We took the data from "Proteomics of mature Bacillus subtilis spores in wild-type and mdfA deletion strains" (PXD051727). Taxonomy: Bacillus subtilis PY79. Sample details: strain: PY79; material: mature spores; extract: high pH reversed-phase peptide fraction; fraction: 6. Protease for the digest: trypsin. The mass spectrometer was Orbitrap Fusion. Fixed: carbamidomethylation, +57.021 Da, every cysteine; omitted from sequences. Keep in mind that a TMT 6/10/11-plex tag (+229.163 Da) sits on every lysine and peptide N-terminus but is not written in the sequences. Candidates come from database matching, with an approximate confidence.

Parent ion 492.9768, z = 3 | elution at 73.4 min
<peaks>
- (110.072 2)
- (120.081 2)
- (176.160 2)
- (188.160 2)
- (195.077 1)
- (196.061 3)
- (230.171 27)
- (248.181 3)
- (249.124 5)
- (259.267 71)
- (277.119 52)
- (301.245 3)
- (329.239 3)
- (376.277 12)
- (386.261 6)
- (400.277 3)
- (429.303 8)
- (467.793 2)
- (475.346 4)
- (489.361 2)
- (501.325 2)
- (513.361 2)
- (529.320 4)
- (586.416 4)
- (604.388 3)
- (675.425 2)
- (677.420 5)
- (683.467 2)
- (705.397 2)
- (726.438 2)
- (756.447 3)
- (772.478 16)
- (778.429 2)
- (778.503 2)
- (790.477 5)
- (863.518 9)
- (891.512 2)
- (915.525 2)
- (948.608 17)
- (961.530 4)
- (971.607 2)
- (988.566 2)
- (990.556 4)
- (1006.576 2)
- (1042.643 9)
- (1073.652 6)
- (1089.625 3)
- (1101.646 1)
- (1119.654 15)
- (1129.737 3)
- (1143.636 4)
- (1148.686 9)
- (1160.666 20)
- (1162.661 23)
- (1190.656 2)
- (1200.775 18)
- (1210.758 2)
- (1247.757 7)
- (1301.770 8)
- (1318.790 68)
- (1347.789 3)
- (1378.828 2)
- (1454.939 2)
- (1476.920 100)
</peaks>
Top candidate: unassigned
Observed mass: 1475.909 Da